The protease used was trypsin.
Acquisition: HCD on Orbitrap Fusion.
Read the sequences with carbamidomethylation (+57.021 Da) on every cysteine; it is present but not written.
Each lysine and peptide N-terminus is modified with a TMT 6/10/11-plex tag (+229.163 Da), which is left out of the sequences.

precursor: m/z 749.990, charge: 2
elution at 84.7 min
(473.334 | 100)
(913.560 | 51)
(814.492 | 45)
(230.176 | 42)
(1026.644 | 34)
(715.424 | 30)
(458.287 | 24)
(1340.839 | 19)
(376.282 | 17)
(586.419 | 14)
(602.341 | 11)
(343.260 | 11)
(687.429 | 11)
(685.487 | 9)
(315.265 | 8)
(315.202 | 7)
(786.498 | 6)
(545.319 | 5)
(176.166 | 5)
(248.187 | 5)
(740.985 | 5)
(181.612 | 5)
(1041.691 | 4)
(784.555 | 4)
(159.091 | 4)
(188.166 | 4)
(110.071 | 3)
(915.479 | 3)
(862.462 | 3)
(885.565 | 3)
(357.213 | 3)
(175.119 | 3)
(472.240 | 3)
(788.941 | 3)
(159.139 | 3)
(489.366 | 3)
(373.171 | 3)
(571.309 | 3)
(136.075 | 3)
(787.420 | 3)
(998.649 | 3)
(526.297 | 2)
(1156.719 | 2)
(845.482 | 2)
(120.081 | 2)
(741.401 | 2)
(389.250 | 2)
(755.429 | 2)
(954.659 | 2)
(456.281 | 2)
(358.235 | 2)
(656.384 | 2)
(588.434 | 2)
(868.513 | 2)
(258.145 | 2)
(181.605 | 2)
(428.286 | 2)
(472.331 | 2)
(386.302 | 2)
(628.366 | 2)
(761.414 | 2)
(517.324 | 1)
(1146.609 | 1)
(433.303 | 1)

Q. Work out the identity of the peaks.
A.
473.33  y(2)
913.56  b(7)
814.49  b(6)
1026.64  b(8)
715.42  b(5)
458.29  b(2)
376.28  y(1)
586.42  y(3)
602.34  b(4)
343.26  b(1)
687.43  a(5)
685.49  y(4)
315.27  a(1)
786.50  a(6)
545.32  b(3)
740.99  precursor-H2O^2+
1041.69  y(8)
784.56  y(5)
885.57  a(7)
998.65  a(8)
1156.72  y(9)
954.66  y(7)
258.15  internal SGL
517.32  a(3)

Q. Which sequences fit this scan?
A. LDSGLVVIPK (0.99)

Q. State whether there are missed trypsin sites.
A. None were missed.